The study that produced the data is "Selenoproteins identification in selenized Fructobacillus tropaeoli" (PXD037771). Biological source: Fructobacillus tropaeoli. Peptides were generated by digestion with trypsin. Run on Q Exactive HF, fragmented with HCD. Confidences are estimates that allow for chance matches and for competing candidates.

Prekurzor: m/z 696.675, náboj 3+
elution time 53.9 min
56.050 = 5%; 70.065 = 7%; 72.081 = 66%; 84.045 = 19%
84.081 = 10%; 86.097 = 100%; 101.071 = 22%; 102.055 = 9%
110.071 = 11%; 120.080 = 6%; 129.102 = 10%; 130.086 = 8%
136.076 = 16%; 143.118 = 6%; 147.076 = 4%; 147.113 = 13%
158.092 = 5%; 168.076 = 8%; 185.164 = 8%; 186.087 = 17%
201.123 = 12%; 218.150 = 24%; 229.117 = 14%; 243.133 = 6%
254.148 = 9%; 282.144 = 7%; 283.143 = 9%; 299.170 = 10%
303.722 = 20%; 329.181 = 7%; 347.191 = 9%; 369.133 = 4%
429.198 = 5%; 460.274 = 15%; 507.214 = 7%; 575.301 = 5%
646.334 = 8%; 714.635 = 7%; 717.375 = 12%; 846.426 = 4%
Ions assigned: 147.113 (y1), 218.150 (y2), 347.191 (y3), 460.274 (y4), 575.301 (y5), 646.334 (y6), 717.375 (y7), 186.087 (b2), 299.170 (b3), 129.102 (y1-H2O), 130.086 (y1-NH3), 201.123 (y2-NH3), 329.181 (y3-H2O), 168.076 (b2-H2O), 282.144 (b3-NH3), 507.214 (b9-NH3++), 101.071 (a1), 158.092 (a2), 229.117 (internal VE), 243.133 (internal LE), 429.198 (internal ADLE), 72.081 (V immonium), 84.045 (E-H2O immonium), 84.081 (K-NH3 immonium), 86.097 (L/I immonium), 102.055 (E immonium), 110.071 (H immonium)
Rank 1: QGISMHM[Oxidation]QTLVEAADLEAK
Conf.: likely
Lower-ranked matches: QGISM[Oxidation]HMQTLVEAADLEAK (unlikely)
Observed mass: 2087.003 Da